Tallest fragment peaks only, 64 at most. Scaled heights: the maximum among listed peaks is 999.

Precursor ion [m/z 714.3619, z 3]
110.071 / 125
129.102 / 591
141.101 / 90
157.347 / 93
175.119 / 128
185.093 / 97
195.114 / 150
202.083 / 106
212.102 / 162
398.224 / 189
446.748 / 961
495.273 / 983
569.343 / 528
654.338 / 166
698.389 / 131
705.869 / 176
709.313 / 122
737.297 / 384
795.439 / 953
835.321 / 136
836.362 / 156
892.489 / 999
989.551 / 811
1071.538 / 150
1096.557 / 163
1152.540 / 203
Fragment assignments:
mz,ion
175.119,y1+
569.343,y5+
698.389,y6+
795.439,y7+
398.224,y7++
892.489,y8+
446.748,y8++
989.551,y9+
495.273,y9++
737.297,b7+
836.362,b8+
1152.540,b11+
185.093,internal-PS
195.114,internal-PP
202.083,internal-SN
110.071,Imm-H
Peptide matches:
1. (ac)-ASNGNNHVSTKPPPEPSPLR (highly likely)
PTMs: acetylation on the N-terminus; Calculated monoisotopic mass: 2140.0661 Da; Cleavages seen: 8 of 19; Source protein: UDP-glucuronate decarboxylase (A0A3Q7GNU6); Residues: 2-21; Taxon: Solanum lycopersicum; Residues whose order the peaks leave open: A1-H7, S9-K11, P16-L19

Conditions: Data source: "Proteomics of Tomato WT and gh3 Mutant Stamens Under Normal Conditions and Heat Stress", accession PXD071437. The sample was sourced from Solanum lycopersicum. The sample: strain: Micro-Tom; material: stamens from 10 mm floral buds. Digestion of the proteins employed trypsin. The mass spectrometer was Q Exactive.